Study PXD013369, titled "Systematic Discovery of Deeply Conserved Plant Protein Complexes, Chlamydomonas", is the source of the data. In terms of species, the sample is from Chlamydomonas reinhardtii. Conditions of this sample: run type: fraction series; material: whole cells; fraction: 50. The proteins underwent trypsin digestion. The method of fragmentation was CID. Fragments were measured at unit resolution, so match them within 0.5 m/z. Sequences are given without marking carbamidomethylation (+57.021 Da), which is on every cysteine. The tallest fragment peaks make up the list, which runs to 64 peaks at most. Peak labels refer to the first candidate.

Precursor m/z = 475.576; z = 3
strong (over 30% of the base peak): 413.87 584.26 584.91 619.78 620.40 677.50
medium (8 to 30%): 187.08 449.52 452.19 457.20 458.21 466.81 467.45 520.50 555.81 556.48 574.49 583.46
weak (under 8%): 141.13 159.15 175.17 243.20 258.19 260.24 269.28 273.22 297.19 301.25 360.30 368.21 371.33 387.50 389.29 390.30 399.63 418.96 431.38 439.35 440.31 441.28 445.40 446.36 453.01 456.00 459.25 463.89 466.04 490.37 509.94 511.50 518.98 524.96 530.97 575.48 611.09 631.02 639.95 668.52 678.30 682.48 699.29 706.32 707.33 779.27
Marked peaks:
* 260.24 = y2
* 389.29 = y3
* 456.00 = y7²⁺
* 520.50 = y8²⁺
* 555.81 = y9²⁺
* 584.26 = y10²⁺
* 619.78 = y11²⁺
* 413.87 = y11³⁺
* 677.50 = y12²⁺
* 187.08 = b2
* 583.46 = b11²⁺
* 639.95 = b12²⁺
* 574.49 = b11-H2O²⁺
* 452.19 = y12³⁺ or b9-H2O²⁺
Matches:
- ADAGAEHLRDELK	0.99
Theoretical neutral mass: 1423.7056 Da
Intensity explained: 46%
Bond coverage: 9 of 12
Source protein: Uncharacterized protein (CHLRE_17g720450v5, A0A2K3CQA7)
Position in protein: 262-274
Residues the ladder does not order: H7-D10